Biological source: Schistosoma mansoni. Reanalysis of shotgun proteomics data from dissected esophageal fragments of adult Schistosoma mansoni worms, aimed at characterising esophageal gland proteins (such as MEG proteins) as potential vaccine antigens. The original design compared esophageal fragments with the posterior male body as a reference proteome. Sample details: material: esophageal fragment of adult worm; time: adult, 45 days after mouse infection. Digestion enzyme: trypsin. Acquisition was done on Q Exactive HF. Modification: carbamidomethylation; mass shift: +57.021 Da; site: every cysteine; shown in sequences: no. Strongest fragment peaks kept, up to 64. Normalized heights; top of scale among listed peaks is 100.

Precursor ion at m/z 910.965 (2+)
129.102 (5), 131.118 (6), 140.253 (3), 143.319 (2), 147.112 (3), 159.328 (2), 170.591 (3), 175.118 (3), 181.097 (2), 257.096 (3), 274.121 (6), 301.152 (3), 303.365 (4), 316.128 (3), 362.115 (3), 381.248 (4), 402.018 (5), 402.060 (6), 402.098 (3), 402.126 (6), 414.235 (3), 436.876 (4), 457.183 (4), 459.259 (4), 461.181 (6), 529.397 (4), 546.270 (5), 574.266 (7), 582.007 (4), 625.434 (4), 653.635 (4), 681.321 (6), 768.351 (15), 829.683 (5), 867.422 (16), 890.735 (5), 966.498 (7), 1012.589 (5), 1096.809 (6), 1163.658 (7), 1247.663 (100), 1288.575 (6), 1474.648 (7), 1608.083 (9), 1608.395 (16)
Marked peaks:
ion	m/z
y1-H2O+	129.10
y1+	147.11
b2+	274.12
int SNV	301.15
int CSN	362.12
int VPLA	381.25
b4-H2O+	457.18
int CSNV	461.18
a5+	546.27
b5+	574.27
y6+	681.32
y7+	768.35
y8+	867.42
y9+	966.50
y12+	1247.66
Ranked matches:
1. LCSNVPLAVVSGSDFQK	highly likely, 90%
Explained intensity: 57%
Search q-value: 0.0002